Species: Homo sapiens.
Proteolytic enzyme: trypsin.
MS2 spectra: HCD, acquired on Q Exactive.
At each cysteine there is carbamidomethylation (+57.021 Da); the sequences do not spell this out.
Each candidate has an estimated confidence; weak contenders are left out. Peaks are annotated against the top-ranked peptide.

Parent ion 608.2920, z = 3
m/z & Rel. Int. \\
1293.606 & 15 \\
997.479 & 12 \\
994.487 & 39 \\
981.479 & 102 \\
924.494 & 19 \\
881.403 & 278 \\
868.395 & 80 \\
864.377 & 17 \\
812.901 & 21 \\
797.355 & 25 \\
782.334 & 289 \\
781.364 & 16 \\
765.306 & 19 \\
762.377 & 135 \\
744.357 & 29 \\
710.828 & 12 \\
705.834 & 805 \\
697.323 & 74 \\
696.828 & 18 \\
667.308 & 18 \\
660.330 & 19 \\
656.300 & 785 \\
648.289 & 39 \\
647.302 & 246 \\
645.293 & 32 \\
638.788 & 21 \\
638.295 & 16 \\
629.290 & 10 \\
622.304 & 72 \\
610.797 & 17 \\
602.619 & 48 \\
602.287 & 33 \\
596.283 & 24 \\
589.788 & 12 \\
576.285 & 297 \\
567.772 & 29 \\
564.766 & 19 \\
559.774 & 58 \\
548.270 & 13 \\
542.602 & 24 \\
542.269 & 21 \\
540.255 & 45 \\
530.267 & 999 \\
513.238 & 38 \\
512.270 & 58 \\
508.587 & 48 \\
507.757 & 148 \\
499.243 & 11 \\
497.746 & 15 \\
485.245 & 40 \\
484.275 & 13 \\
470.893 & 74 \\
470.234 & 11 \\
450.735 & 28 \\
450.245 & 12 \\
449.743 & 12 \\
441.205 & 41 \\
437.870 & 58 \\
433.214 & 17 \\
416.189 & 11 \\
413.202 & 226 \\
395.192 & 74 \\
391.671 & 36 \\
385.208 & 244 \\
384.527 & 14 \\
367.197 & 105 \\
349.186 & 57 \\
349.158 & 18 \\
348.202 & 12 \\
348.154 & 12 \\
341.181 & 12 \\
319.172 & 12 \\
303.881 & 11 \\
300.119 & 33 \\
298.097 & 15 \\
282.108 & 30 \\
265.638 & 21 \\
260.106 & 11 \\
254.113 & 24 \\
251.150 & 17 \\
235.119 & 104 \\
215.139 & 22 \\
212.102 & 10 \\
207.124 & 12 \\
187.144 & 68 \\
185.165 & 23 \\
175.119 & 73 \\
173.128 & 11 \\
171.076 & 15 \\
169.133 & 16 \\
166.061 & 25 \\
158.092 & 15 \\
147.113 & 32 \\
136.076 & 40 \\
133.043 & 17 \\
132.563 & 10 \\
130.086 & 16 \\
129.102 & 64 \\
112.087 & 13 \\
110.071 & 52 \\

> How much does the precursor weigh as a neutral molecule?
1821.854 Da, from (m/z − 1.00728) × 3.

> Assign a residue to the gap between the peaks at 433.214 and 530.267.
The two peaks differ by 97.053; this matches proline (P), residue mass 97.053.

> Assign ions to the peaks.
{"110.071": "imm H", "112.087": "imm R-NH3", "133.043": "imm C(cam)", "158.092": "y(1)-NH3", "171.076": "a(2)", "175.119": "y(1)", "187.144": "internal-TI-CO", "212.102": "internal-PN", "215.139": "internal-TI", "260.106": "internal-VC", "265.638": "y(5)²⁺", "282.108": "b(3)-H2O", "298.097": "internal-CH", "300.119": "b(3)", "319.172": "y(3)", "385.208": "a(4)", "395.192": "b(4)-H2O", "413.202": "b(4)", "416.189": "y(4)-NH3", "433.214": "y(4)", "450.735": "y(8)²⁺", "484.275": "a(5)", "485.245": "internal-NRVD", "499.243": "y(9)-NH3²⁺", "507.757": "y(9)²⁺", "508.587": "y(13)³⁺", "512.270": "b(5)", "513.238": "y(5)-NH3", "530.267": "y(5)", "540.255": "b(9)²⁺", "542.269": "y(14)³⁺", "542.602": "y(14)³⁺+i", "567.772": "y(10)-NH3²⁺", "576.285": "y(10)²⁺", "589.788": "b(10)²⁺", "602.287": "precursor-H2O³⁺", "602.619": "precursor-NH3³⁺", "638.295": "b(11)-H2O²⁺", "638.788": "b(11)-NH3²⁺", "645.293": "y(6)", "647.302": "b(11)²⁺", "656.300": "y(11)²⁺", "696.828": "y(12)-H2O²⁺", "697.323": "y(12)-NH3²⁺", "705.834": "y(12)²⁺", "744.357": "y(7)", "762.377": "y(13)²⁺", "781.364": "b(14)²⁺", "812.901": "y(14)²⁺", "997.479": "y(9)-NH3", "1293.606": "b(11)"}

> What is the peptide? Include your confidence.
(pyro)-QSTIVCHNRVDPNGSR (very strong)